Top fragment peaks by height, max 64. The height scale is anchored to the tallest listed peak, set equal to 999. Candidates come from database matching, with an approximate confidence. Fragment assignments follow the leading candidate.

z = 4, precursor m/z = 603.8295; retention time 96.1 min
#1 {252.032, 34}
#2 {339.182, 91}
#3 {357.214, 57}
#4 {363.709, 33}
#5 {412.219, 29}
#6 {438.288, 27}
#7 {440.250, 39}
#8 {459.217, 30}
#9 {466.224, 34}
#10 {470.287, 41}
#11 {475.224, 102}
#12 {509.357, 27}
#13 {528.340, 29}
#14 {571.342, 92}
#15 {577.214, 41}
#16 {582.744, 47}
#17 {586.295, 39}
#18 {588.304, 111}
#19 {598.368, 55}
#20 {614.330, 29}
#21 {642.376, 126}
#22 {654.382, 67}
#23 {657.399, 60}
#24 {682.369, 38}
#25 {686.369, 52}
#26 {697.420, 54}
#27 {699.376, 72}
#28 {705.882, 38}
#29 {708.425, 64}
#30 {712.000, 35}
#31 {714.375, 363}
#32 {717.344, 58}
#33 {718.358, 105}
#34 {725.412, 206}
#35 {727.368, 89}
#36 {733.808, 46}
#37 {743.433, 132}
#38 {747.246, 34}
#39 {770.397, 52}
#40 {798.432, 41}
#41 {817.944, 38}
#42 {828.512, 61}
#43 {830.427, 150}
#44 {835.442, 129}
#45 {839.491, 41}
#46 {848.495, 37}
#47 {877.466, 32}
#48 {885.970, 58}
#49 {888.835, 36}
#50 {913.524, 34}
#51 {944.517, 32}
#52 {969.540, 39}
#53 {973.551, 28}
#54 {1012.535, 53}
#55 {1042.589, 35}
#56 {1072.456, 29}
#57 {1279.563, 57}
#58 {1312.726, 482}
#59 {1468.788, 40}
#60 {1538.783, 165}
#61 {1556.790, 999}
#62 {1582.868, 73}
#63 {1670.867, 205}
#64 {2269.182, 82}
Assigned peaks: 357.21 (b3+), 363.71 (b7-NH3++), 470.29 (b4+), 475.22 (y4+), 571.34 (b5+), 588.30 (y5+), 642.38 (b6+), 705.88 (y12-NH3++), 714.38 (y12++), 717.34 (y6+), 725.41 (b7-H2O+), 743.43 (b7+), 770.40 (y13-NH3++), 830.43 (y7+), 835.44 (y14++), 839.49 (b8-NH3+), 848.50 (b15++), 877.47 (y15-NH3++), 885.97 (y15++), 969.54 (b17++), 1042.59 (y9+), 1538.78 (y13-H2O+), 1556.79 (y13+), 1582.87 (b14+)
Peptide matches:
- DKILTATIENN[Deamidated]RVILEIDNAR, 50%
- DKILTATIEN[Deamidated]NRVILEIDNAR, 50%
The fragments leave the site open.
Source protein: Keratin, type I cytoskeletal 13 (KRT13, P13646); Species: Homo sapiens

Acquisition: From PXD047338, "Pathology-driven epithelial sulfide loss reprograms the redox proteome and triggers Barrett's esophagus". Species of origin: Homo sapiens. Conditions of this sample: material: esophageal biopsy. Proteins were digested with trypsin. Acquisition was done on timsTOF Pro 2.